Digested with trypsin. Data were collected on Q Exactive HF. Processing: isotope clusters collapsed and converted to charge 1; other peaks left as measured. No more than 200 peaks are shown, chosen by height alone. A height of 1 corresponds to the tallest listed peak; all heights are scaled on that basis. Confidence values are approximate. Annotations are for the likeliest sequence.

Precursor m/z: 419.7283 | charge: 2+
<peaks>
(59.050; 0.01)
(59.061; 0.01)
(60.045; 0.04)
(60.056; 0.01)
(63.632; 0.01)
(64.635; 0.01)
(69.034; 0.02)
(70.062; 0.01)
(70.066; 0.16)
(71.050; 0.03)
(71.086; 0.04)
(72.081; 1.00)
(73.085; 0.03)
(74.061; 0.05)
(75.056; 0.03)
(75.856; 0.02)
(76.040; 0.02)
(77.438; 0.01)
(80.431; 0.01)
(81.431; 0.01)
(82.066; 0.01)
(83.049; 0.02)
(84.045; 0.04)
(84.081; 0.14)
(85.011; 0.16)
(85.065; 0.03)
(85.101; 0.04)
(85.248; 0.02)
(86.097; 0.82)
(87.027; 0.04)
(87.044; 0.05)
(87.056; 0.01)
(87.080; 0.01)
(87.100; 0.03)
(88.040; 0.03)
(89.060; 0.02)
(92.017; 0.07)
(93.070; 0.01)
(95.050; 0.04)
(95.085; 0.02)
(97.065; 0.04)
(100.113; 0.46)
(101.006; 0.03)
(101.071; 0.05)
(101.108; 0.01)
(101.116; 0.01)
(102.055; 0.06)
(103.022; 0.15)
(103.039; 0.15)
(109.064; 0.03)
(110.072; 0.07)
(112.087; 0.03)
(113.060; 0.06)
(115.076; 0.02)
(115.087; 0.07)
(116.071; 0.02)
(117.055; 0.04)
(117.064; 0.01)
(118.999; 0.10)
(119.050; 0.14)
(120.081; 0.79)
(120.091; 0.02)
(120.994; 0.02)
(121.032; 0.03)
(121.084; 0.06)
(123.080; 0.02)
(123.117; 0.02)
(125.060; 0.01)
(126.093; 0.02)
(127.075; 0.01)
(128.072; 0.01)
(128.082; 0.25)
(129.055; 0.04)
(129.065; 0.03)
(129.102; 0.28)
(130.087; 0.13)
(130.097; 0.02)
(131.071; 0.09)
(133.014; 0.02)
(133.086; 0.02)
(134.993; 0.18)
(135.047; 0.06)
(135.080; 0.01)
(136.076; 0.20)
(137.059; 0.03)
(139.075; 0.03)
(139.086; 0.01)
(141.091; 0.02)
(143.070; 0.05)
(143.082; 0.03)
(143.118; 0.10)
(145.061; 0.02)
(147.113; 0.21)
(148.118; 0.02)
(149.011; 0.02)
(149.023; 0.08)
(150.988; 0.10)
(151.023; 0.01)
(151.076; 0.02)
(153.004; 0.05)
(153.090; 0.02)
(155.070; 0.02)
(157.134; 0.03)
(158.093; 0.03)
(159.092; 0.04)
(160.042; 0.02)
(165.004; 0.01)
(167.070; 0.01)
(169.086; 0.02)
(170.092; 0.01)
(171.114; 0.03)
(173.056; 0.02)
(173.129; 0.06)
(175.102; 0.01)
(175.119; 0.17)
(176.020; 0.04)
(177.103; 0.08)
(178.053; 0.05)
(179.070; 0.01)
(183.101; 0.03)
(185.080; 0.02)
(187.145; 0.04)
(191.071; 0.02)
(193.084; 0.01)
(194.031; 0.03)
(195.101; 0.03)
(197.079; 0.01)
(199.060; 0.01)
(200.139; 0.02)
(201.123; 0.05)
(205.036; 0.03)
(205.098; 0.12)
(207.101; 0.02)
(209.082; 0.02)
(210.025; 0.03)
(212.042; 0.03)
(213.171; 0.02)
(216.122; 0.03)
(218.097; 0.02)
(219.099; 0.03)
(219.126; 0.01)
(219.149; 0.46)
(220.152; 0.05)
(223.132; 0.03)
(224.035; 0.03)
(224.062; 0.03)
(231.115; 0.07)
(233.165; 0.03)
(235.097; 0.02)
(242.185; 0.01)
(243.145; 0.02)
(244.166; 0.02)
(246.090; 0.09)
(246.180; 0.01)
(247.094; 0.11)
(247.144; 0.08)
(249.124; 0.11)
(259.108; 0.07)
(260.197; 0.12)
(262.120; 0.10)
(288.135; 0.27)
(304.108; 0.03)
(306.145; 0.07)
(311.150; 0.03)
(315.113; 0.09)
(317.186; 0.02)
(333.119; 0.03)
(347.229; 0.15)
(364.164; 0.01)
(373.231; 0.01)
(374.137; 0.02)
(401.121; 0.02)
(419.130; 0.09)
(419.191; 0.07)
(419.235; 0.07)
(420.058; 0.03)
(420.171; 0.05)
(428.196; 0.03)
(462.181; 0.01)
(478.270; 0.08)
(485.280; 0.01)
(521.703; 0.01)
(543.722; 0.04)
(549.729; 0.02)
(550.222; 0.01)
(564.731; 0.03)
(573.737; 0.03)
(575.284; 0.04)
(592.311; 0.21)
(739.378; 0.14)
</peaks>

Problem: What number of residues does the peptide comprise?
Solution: Peptide length = 7 residues.

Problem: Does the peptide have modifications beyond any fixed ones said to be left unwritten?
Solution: No modification to report.

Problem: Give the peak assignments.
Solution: 147.113 = y1 +K, 260.197 = y2 +L, 347.229 = y3 +S, 478.270 = y4 +M, 592.311 = y5 +N, 739.378 = y6 +F, 247.144 = b2 +VF, 129.102 = y1-H2O, 130.087 = y1-NH3, 242.185 = y2-H2O, 575.284 = y5-NH3, 219.149 = a2, 60.045 = imm S, 72.081 = imm V, 84.081 = imm K-NH3, 86.097 = imm L/I, 87.056 = imm N, 101.108 = imm K, 120.081 = imm F, 73.085 = imm V 13C, 148.118 = y1 13C, 220.152 = a2 13C

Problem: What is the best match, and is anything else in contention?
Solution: VFNMSLK - almost certain

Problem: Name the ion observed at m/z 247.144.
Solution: m/z 247.144 is b2: the first 2 residues (VF), charge 1+.

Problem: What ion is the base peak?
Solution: The signal at m/z 72.081 corresponds to imm V, namely the immonium ion of valine.

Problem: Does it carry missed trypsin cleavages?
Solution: None.

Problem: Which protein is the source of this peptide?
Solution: rRNA biogenesis protein RRP5 (RRP5, Q05022, Saccharomyces cerevisiae), residues 763 to 769.